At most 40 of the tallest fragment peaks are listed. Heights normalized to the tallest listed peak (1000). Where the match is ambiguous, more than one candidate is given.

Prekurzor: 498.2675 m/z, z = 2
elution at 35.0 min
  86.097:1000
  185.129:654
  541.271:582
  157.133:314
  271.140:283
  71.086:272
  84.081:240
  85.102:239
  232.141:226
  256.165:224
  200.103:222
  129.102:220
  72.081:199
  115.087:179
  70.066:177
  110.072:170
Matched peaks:
ion	m/z
imm(L/I)	86.097
b2	185.129
y5	541.271
a2	157.133
y5++	271.140
y2	232.141
b3	256.165
internal-AAG	200.103
imm(P)	70.066
Putative peptide: ALAAGAPPDGR
Est. probability: 90%
Modified residues: none | Formula: C42H70N14O14 | Calculated mass: 994.5196 Da | Precursor mass error: +0.9 ppm | Matched intensity: 71% | Cleavages seen: 4 of 10

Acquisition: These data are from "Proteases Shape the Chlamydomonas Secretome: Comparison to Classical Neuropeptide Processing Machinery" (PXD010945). Derived from Chlamydomonas reinhardtii. Recorded for this sample: material: soluble secretome of mating gametes; extract: SDS-PAGE gel slice, tryptic digest. The digesting enzyme was trypsin. Measured on Orbitrap Fusion.